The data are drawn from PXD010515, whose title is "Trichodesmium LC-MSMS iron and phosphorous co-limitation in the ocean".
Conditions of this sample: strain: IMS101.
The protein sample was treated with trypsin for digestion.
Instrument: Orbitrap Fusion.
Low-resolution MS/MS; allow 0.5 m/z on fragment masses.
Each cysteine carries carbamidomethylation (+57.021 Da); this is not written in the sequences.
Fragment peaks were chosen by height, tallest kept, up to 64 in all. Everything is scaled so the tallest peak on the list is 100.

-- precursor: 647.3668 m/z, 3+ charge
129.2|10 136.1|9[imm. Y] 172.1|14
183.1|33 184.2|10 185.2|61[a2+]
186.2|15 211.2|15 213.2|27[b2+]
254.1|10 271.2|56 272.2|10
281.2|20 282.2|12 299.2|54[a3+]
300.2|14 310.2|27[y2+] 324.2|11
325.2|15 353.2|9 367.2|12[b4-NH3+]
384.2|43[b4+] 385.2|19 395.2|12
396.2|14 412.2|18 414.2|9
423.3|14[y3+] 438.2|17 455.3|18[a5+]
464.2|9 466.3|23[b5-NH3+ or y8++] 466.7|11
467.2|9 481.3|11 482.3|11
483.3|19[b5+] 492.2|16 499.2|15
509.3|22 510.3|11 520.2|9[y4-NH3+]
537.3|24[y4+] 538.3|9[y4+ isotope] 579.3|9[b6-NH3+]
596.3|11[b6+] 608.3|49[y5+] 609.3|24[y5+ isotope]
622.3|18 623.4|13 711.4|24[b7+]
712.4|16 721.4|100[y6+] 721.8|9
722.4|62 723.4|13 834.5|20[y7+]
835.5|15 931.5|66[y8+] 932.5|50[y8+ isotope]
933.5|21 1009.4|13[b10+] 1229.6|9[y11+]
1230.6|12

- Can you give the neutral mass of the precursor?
  Neutral mass = 3 × (m/z − 1.00728) = 1939.079 Da.

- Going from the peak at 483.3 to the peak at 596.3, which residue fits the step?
  The gap comes to 113.0. The residue that fits is leucine or isoleucine (L/I), residue mass 113.1.

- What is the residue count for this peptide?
  The peptide has 18 residues.

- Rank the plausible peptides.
  LVNGVLDPSNPILANIYK
Confidence: very high, 99%

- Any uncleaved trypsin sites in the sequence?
  None.

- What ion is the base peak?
  The identity of the m/z 721.4 peak is y6+: the last 6 residues (LANIYK), charge 1+.

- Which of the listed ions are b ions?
  b2, b4, b5, b6, b7 and b10.